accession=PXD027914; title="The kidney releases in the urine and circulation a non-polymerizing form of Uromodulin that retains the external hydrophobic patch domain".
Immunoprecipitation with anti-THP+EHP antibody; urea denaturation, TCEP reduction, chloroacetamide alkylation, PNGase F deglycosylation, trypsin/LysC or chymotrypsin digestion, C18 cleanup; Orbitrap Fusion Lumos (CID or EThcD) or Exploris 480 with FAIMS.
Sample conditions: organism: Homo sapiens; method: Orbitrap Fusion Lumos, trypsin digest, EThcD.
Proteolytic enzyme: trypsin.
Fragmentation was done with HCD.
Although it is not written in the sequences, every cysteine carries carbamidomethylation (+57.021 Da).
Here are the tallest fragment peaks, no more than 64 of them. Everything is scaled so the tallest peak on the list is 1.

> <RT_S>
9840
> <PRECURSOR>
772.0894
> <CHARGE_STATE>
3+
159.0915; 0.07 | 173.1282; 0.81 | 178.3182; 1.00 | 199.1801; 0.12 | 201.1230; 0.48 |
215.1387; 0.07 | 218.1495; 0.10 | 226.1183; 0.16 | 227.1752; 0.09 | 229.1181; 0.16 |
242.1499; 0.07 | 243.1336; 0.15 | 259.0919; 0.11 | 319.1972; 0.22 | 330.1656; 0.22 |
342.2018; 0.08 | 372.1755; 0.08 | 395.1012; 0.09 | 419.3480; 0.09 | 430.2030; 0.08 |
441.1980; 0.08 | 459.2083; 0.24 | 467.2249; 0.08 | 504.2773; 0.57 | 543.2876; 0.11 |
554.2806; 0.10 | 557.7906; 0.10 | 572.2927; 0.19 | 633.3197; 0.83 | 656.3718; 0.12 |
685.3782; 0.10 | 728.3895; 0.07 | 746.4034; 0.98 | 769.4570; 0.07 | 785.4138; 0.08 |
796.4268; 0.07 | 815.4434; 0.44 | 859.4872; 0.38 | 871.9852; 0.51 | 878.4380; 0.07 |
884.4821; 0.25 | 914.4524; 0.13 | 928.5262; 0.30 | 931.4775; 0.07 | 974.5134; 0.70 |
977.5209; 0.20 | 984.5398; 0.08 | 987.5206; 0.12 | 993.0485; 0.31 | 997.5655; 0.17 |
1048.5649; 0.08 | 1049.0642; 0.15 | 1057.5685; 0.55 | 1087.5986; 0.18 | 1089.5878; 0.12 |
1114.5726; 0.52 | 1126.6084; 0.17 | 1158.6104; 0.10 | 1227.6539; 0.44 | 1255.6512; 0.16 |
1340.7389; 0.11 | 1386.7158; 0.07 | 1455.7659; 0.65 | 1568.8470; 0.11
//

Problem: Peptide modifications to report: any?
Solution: The answer is no.

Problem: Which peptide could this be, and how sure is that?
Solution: SLEELIGRTDLLDILEGQTAK - firm, 99%

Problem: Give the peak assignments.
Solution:
173.1282: a2
199.1801: LI-28 internal
201.1230: b2
215.1387: LE-28 internal
218.1495: y2
227.1752: LI internal
229.1181: DL internal
243.1336: LE internal
259.0919: EE internal
319.1972: y3
330.1656: b3
342.2018: DLL internal
372.1755: LEE internal
430.2030: GRTD internal
441.1980: b4-18
459.2083: b4
504.2773: y5
554.2806: b5-18
557.7906: b10^2
572.2927: b5
633.3197: y6
685.3782: b6
728.3895: b13^2
746.4034: y7
815.4434: y15^2
859.4872: y8
871.9852: y16^2
928.5262: y17^2
974.5134: y9
984.5398: y18-17^2
993.0485: y18^2
1048.5649: y19-18^2
1049.0642: b19^2
1057.5685: y19^2
1087.5986: y10
1114.5726: b10
1227.6539: b11
1340.7389: b12
1455.7659: b13
1568.8470: b14

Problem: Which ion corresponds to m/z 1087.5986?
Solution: The m/z 1087.5986 peak is y10, meaning the last 10 residues (LDILEGQTAK), charge 1+.